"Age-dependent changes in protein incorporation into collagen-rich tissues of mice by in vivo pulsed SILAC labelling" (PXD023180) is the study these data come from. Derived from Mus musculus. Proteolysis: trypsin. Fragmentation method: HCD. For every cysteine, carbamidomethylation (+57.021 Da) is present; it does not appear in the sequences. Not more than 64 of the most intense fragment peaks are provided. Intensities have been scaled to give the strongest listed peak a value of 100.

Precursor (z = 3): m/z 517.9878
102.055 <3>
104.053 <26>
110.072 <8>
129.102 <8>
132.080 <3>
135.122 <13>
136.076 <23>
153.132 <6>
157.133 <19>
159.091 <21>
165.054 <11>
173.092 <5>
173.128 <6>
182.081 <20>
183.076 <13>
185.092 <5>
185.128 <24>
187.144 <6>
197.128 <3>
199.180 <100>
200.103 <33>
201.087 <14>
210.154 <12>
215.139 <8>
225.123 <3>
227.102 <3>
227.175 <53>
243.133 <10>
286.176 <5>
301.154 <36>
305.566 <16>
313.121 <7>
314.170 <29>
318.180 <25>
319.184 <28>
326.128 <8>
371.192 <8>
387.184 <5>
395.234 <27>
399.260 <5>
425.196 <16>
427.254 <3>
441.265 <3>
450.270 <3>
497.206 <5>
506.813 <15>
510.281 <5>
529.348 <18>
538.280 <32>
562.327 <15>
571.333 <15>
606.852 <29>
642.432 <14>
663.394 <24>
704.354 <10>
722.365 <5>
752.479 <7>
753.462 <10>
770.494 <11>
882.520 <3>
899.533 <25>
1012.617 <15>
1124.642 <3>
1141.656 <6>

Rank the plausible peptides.
ILLAELEQLK(+6)GQGK(+6) (0.99)

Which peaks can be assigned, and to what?
y1 (153.132), y2 (210.154), y4 (395.234), y5 (529.348), y6 (642.432), y7 (770.494), y8 (899.533), y8++ (450.270), y9 (1012.617), y9++ (506.813), y10 (1141.656), y10++ (571.333), y11++ (606.852), y12++ (663.394), b2 (227.175), y1-H2O (135.122), y7-NH3 (753.462), y8-H2O++ (441.265), y10-NH3 (1124.642), y10-H2O++ (562.327), a2 (199.180), LA-CO internal (157.133), AE-CO internal (173.092), AE-H2O internal (183.076), LA internal (185.128), AE internal (201.087), EL-CO internal (215.139), EL-H2O internal (225.123), EL internal (243.133), LAE internal (314.170), LEQ internal (371.192), LLAE internal (427.254), imm. E (102.055)

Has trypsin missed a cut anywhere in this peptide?
The peptide contains none.

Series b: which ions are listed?
b2.

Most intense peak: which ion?
The annotation at m/z 199.180 is a2, which stands for the first 2 residues (IL), charge 1+, minus CO.